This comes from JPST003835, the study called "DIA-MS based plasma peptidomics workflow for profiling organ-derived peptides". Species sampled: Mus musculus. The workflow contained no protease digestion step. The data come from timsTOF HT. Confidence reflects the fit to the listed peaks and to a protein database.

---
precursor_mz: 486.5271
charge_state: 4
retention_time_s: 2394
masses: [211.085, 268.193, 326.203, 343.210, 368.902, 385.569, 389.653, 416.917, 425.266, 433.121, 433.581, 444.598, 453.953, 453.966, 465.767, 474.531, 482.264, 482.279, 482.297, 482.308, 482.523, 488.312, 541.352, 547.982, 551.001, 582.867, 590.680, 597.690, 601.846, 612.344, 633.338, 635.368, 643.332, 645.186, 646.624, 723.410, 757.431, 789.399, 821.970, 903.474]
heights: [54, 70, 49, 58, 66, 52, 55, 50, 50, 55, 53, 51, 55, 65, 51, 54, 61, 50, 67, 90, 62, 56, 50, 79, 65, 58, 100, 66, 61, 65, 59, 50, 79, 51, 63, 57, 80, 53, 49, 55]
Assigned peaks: 590.68 [y14+++]; 757.43 [y12++]; 547.98 [y13+++]; 482.26 [prec-NH3++++]; 601.85 [y10-NH3++]; 425.27 [y7++]
Plausible peptides:
1) (+42.01)-MKKFFQEIKADIKFK (50%)
2) SVAGNMLLRAAWRRASLA (5%)
3) none of these (45%)
Observed mass: 1942.079 Da